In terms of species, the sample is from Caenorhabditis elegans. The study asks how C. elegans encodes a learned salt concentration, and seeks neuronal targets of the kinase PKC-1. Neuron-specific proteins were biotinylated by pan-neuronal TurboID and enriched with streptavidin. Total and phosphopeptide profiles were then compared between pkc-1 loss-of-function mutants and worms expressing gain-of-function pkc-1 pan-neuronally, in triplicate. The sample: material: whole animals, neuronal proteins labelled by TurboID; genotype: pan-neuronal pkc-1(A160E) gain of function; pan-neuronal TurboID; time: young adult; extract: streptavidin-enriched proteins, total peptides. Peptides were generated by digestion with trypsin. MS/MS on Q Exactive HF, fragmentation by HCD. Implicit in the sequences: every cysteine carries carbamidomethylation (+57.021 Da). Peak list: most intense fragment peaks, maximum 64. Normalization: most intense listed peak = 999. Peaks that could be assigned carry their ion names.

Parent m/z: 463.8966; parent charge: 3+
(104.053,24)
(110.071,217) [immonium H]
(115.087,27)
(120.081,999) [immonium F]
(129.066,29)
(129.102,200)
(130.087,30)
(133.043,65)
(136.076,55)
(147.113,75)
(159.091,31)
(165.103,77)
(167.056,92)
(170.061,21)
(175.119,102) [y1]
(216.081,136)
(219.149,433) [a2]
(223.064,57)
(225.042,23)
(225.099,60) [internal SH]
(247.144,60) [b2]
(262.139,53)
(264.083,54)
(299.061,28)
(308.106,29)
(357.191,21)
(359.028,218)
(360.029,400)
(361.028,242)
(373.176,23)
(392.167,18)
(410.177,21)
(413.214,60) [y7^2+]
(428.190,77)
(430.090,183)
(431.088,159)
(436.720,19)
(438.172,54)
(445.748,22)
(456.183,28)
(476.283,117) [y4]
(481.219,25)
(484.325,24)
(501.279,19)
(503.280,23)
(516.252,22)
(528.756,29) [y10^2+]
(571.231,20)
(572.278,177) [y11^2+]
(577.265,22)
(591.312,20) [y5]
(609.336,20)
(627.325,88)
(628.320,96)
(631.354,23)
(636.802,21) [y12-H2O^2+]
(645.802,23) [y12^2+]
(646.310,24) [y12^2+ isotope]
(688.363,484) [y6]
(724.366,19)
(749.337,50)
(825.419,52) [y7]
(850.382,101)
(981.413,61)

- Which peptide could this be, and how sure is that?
  #1 VFSGSSHPDLSTR, 0.99

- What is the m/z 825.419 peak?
  mz=825.419; ion=y7; description=the last 7 residues (HPDLSTR), charge 1+